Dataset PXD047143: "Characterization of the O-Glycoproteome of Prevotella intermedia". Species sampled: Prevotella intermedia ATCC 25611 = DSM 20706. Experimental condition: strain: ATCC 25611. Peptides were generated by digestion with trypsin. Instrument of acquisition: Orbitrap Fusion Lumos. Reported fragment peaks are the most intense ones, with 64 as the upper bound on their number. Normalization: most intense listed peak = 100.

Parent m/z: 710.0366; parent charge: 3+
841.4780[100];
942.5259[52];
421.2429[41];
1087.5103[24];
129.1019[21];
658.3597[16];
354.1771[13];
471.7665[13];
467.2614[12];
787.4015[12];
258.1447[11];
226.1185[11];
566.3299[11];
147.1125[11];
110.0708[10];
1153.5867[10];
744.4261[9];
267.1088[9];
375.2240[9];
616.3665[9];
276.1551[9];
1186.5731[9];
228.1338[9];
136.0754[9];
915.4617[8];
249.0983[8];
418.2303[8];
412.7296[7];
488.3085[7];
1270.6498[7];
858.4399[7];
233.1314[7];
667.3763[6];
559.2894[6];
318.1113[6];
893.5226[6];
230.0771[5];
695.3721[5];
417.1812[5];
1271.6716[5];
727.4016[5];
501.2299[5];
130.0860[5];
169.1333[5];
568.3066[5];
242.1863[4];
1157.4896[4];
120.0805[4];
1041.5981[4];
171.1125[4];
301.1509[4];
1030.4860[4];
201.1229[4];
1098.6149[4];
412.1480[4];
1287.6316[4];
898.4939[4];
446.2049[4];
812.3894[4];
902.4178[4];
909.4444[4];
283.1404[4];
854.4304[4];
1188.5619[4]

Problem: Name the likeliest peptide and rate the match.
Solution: LKDMAVEAGN[Deamidated]GVTPQQLVEK
Conf.: secure, 99%

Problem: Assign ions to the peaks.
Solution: y1 (147.1125); y2 (276.1551); y3 (375.2240); y4 (488.3085); y5 (616.3665); y6 (744.4261); y7 (841.4780); y7^2 (421.2429); y8 (942.5259); y8^2 (471.7665); y9 (1041.5981); y10 (1098.6149); b2 (242.1863); b5 (559.2894); b6 (658.3597); b7 (787.4015); b8 (858.4399); b9 (915.4617); b10 (1030.4860); b11 (1087.5103); b12 (1186.5731); b13 (1287.6316); y1-H2O (129.1019); y1-NH3 (130.0860); y2-H2O (258.1447); y6-NH3 (727.4016); y7-NH3^2 (412.7296); b16-NH3^2 (812.3894); internal-AV (171.1125); internal-VT (201.1229); internal-PQ (226.1185); internal-GN[Deamidated]G (230.0771); internal-DMA (318.1113); internal-PQQ (354.1771); internal-DMAV (417.1812); internal-KDMA (446.2049); internal-PQQL (467.2614); internal-PQQLV (566.3299); internal-PQQLVE (695.3721)

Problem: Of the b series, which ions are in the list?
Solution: b2, b5, b6, b7, b8, b9, b10, b11, b12 and b13.

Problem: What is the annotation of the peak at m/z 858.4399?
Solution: At m/z 858.4399: b8, corresponding to the first 8 residues (LKDMAVEA), charge 1+.